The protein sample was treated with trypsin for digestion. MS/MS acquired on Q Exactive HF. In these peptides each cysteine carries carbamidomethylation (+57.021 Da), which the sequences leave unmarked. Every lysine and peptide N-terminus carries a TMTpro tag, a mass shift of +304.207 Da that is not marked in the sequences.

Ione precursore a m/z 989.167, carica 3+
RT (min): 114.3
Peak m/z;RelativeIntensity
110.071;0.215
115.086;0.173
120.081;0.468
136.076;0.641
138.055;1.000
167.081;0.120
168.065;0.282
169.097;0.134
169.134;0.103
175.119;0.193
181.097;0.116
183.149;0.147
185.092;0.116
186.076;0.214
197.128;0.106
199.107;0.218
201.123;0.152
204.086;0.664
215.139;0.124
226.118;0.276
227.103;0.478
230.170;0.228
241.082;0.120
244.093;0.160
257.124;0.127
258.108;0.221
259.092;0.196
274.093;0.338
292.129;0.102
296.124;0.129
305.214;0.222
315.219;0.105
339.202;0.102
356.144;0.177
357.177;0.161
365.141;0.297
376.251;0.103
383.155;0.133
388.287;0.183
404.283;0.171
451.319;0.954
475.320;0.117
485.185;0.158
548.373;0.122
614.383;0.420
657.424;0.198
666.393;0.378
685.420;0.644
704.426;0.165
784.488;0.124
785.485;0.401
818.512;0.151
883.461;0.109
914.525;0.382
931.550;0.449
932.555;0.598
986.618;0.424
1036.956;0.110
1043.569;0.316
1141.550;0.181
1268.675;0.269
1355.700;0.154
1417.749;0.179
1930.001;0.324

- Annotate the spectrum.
  451.32 [y1]; 614.38 [y2]; 685.42 [y3]; 784.49 [y4]; 1268.68 [y8]; 1355.70 [y9]; 404.28 [b1]; 475.32 [b2]; 883.46 [b5]; 1141.55 [b7]; 657.42 [b4-H3PO4]; 785.49 [b5-H3PO4]; 914.53 [b6-H3PO4]; 1043.57 [b7-H3PO4]; 356.14 [internal PEE]; 357.18 [internal LQD]; 485.19 [internal PEEE]; 136.08 [imm. Y]; 305.21 [cleaved tag]

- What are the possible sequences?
  VAS[Phospho]LQEELQDISPEEEVAYK
Conf.: confident
Competing matches: none

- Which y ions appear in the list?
  y1, y2, y3, y4, y8 and y9.